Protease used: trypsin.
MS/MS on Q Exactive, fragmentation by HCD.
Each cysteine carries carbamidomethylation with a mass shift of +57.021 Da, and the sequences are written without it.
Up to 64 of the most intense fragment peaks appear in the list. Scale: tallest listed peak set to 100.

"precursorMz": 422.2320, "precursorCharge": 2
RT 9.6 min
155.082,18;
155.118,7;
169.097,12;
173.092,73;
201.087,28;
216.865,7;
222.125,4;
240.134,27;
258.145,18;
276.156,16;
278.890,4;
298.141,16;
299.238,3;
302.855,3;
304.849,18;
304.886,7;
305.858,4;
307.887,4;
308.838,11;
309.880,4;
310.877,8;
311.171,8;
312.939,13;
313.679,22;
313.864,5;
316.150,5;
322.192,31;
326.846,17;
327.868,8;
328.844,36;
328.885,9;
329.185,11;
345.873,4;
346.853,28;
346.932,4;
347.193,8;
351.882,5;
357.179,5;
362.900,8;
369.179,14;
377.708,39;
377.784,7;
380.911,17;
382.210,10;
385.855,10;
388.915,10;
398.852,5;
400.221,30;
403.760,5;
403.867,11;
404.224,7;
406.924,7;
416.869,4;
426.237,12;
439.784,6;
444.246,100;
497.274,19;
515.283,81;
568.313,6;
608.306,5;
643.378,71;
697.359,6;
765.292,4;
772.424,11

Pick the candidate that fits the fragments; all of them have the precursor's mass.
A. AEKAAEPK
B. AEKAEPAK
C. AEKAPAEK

C, namely AEKAPAEK.

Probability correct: 99%
Peaks accounted for: int AP (169.097); a2 (173.092); b2 (201.087); b5-H2O(2+) (240.134); y5(2+) (258.145); y2 (276.156); int PAE (298.141); b3-H2O (311.171); y6-NH3(2+) (313.679); y6(2+) (322.192); b3 (329.185); y3 (347.193); int APAE (369.179); y7-H2O(2+) (377.708); b4-H2O (382.210); b4 (400.221); y4-H2O (426.237); y4 (444.246); b5 (497.274); y5 (515.283); b6 (568.313); y6 (643.378); b7 (697.359); y7 (772.424)